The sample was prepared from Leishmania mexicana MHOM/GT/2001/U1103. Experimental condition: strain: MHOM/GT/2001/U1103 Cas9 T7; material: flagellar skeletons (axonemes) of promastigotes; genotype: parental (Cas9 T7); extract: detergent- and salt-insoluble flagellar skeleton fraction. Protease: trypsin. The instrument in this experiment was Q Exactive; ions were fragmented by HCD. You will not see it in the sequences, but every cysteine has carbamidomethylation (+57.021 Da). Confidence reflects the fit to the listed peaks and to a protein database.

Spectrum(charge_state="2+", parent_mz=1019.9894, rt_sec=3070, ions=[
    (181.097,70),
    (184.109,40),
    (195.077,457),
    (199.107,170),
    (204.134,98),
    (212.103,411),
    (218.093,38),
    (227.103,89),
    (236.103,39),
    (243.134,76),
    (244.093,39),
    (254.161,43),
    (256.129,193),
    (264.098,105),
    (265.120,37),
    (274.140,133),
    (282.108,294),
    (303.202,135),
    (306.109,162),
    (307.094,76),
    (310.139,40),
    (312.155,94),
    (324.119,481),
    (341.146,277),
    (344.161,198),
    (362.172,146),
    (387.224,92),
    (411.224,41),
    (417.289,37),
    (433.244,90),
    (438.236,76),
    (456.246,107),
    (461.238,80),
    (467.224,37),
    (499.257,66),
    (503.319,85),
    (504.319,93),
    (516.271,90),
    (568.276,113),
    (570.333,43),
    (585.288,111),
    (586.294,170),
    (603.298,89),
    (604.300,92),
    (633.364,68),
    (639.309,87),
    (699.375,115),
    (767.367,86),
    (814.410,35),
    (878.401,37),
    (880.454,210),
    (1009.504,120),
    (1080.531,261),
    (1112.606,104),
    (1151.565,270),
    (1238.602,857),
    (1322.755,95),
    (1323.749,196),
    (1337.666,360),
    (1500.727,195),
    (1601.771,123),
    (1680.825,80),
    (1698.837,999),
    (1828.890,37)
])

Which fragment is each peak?
y3 +YER (467.224); y4 +T (568.276); y5 +A (639.309); y6 +Q (767.367); y7 +L (880.454); y8 +E (1009.504); y9 +A (1080.531); y10 +A (1151.565); y11 +S (1238.602); y12 +V (1337.666); y13 +Y (1500.727); y14 +T (1601.771); y15 +P (1698.837); b2 +NP (212.103); b3 +E (341.146); y15-H2O (1680.825); b2-NH3 (195.077); b3-NH3 (324.119); a2 (184.109); internal-PT-H2O (181.097); internal-PT (199.107); internal-PE (227.103); internal-EL (243.134); internal-TY (265.120); internal-PTY-H2O (344.161); internal-PTY (362.172); internal-PTYV (461.238)

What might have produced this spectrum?
1. NPEPTYVSAAELQATYER [0.99]

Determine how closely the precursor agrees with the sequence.
The theoretical m/z is 1019.9895, which gives an error of -0.1 ppm.

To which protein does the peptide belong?
phosphopyruvate hydratase (LMXM_14_1160, E9APW3), residues 263 to 280.

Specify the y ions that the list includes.
y3, y4, y5, y6, y7, y8, y9, y10, y11, y12, y13, y14 and y15.

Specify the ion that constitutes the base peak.
It is y15 at m/z 1698.837: the last 15 residues (PTYVSAAELQATYER), charge 1+.